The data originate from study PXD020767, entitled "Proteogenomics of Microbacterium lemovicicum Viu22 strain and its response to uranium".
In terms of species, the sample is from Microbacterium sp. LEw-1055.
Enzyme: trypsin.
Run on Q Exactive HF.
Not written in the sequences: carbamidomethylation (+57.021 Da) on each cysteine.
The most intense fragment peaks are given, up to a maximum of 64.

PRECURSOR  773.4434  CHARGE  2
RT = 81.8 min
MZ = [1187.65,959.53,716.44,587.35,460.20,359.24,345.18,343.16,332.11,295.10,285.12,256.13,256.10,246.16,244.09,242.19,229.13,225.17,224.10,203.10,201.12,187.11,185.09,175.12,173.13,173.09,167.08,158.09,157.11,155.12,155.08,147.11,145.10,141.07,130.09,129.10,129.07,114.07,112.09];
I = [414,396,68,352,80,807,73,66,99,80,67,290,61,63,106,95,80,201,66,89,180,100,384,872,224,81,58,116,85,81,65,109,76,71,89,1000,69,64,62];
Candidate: RLLGYLQDIDIAR
Conf.: 90%
PTMs: none; Chemical formula: C69H116N20O20; Theoretical neutral mass: 1544.8675 Da; Precursor error: +3.1 ppm; Intensity explained: 47%; Bonds covered: 5 of 12; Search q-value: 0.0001; Precursor neutral mass: 1544.872 Da
What each peak is: 112.09 -> immonium R-NH3, 157.11 -> y1-H2O, 158.09 -> y1-NH3, 175.12 -> y1, 229.13 -> y2-NH3, 244.09 -> internal QD, 246.16 -> y2, 359.24 -> y3, 587.35 -> y5, 716.44 -> b6, 959.53 -> b8, 1187.65 -> b10